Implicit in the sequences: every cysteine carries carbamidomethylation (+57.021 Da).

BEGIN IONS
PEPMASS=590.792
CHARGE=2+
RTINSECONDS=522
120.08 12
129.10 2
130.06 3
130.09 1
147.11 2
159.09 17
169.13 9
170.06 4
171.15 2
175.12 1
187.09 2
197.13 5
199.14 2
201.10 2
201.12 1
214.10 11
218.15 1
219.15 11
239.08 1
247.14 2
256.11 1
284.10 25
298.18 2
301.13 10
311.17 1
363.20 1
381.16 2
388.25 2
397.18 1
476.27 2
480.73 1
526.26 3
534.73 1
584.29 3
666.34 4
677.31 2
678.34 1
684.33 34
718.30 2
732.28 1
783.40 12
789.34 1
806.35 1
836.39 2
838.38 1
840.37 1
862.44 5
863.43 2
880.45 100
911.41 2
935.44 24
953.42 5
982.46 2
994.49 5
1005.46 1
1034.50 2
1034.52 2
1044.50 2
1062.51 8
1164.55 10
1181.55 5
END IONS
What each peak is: 159.09 -> Imm-W; 169.13 -> internal PV-CO; 175.12 -> y1; 197.13 -> internal PV; 201.12 -> internal VT; 284.10 -> b2-NH3; 298.18 -> internal PVT; 301.13 -> b2; 311.17 -> internal NPV; 363.20 -> y3; 381.16 -> b3-NH3; 526.26 -> y4; 684.33 -> y6; 783.40 -> y7; 862.44 -> y8-H2O; 863.43 -> y8-NH3; 880.45 -> y8; 994.49 -> y9
Sequence: WNPVTGYTSR
Probability correct: 99%
Elemental formula: C53H77N15O16
Explained intensity: 62%
Bond coverage: 7 of 9
Measured neutral mass: 1179.569 Da
Order not shown by the fragments: T5-G6, T8-S9

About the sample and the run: Digestion enzyme: trypsin. Spectra were acquired on Orbitrap Fusion Lumos.